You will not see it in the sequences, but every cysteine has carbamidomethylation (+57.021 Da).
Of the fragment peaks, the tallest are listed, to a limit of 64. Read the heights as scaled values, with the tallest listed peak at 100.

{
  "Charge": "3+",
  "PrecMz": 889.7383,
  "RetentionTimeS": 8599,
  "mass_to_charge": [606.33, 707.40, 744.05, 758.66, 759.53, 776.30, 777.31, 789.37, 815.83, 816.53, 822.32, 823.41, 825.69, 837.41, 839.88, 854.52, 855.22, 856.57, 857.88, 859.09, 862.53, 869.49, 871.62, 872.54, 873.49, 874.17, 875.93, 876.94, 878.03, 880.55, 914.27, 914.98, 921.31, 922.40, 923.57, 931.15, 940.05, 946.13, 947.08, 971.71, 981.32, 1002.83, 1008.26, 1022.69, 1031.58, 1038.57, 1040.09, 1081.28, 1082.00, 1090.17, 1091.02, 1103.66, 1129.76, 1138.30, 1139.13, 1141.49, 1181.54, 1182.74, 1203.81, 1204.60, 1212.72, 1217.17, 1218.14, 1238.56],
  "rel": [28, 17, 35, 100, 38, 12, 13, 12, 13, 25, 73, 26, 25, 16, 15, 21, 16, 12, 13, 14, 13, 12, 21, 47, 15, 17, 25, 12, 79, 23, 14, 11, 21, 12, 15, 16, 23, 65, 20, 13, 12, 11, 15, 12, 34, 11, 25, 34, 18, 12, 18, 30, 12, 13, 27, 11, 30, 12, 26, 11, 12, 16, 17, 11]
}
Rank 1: NEMLTSLQTYFTDDSVDTGSEVSK
Match confidence: high
Mods: none
Calculated monoisotopic mass: 2666.1905 Da
Precursor error: +1.0 ppm
Share of listed intensity explained: 32%
Bonds covered: 12 of 23
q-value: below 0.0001
Species: Magallana gigas
Order not fixed by the main ion series: N1-E2, M3-T5, S6-L7, T9-Y10, F11-T12, G19-S20, E21-K24
Peak assignments:
606.33: y6
707.40: y7
744.05: y14^2
789.37: b7
822.32: y8
823.41: y8 isotope
874.17: b15^2
875.93: y16^2
921.31: y9
922.40: y9 isotope
923.57: b16^2
940.05: y17^2
1008.26: y10
1031.58: b18^2
1040.09: y19^2
1103.66: b20^2
1181.54: b10
1212.72: y22^2
1238.56: y12

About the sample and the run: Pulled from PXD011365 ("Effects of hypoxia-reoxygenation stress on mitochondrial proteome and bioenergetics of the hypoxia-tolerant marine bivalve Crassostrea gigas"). Taxon: Magallana gigas. Sample conditions: material: gill mitochondria; extract: phosphoprotein-enriched mitochondrial proteins. Digest: trypsin. Fragmentation: CID. Fragment masses are of low resolution, good to about 0.5 m/z.